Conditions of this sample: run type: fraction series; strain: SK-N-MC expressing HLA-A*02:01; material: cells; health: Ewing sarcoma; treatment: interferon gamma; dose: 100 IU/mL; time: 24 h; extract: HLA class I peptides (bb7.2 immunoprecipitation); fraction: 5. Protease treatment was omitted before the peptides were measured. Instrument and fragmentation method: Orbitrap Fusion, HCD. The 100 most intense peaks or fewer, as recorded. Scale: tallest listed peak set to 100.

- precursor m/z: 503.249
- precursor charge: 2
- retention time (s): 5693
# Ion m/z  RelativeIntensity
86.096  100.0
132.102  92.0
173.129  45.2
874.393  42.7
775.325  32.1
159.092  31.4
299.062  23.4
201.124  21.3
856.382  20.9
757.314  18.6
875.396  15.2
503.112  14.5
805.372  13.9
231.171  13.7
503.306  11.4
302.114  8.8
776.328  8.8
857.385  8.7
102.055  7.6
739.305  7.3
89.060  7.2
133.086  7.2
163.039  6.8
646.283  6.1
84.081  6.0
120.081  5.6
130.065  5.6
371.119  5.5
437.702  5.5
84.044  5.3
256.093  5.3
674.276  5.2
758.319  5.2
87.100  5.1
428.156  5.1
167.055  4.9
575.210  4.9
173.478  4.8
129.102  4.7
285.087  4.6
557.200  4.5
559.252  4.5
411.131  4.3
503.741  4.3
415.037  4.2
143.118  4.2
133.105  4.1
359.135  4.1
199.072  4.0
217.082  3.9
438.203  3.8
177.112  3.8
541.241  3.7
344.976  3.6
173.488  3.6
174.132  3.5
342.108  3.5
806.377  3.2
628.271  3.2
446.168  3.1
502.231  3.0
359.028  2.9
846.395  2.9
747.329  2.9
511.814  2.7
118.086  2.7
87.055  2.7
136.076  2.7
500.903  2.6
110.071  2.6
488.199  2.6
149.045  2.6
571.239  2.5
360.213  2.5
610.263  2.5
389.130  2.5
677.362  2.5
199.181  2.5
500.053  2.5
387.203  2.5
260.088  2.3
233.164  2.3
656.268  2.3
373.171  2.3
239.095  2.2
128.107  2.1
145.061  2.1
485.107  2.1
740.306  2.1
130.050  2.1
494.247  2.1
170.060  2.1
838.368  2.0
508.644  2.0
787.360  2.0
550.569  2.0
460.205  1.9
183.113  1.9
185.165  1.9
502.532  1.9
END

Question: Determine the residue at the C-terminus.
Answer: That is leucine or isoleucine (L/I).

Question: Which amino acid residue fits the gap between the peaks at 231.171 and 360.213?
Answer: Difference 129.042, in line with glutamate (E) (residue mass 129.043).

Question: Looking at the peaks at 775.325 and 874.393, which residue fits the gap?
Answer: Taking the difference yields 99.068, in agreement with valine (V), residue mass 99.068.

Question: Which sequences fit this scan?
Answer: SIWDGSEVL
Conf.: confident

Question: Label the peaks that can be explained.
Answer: immonium L/I 86.096, y1+ 132.102, a2+ 173.129, b8+ 874.393, b7+ 775.325, immonium W 159.092, b2+ 201.124, b8-H2O+ 856.382, b7-H2O+ 757.314, b8+ isotope 875.396, y7+ 805.372, y2+ 231.171, int. WD 302.114, b7+ isotope 776.328, b8-H2O+ isotope 857.385, immonium E 102.055, b6+ 646.283, immonium E-H2O 84.044, b7-H2O+ isotope 758.319, immonium L/I isotope 87.100, b5+ 559.252, y1+ isotope 133.105, int. WDG 359.135, int. SE-H2O 199.072, int. SE 217.082, b5-H2O+ 541.241, a2+ isotope 174.132, y7+ isotope 806.377, b6-H2O+ 628.271, int. WDGS 446.168, a8+ 846.395, a7+ 747.329, y3+ 360.213, int. DGSE 389.130, b3+ 387.203, int. DGS 260.088, int. GSEV 373.171, int. GS 145.061, prec-H2O++ 494.247, y7-H2O+ 787.360, b2-H2O+ 183.113

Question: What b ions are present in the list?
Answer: b2, b3, b5, b6, b7 and b8.

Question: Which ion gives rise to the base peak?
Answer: The annotation at m/z 86.096 is immonium L/I, which stands for the immonium ion of leucine or isoleucine.